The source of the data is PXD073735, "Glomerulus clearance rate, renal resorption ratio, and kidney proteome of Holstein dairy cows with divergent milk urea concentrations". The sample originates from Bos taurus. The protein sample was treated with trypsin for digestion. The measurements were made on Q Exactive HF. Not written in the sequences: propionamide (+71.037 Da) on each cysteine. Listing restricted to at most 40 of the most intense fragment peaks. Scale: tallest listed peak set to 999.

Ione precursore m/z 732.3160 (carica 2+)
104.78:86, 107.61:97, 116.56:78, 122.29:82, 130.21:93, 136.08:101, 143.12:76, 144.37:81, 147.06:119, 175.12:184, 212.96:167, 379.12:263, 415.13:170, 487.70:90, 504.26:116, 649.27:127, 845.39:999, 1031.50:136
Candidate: EECSVPVCGQDR, 90%
Mods: only the fixed ones | Calculated mass: 1462.6181 Da | Explained intensity: 53% | Cleavages seen: 4 of 11 | Protein's organism: Bos taurus | Neutral mass: 1462.617 Da
Annotated peaks:
104.78:86 none, 107.61:97 none, 116.56:78 none, 122.29:82 none, 130.21:93 none, 136.08:101 none, 143.12:76 none, 144.37:81 none, 147.06:119 none, 175.12:184 y(1), 212.96:167 none, 379.12:263 none, 415.13:170 b(3)-18, 487.70:90 none, 504.26:116 none, 649.27:127 y(5), 845.39:999 y(7), 1031.50:136 y(9)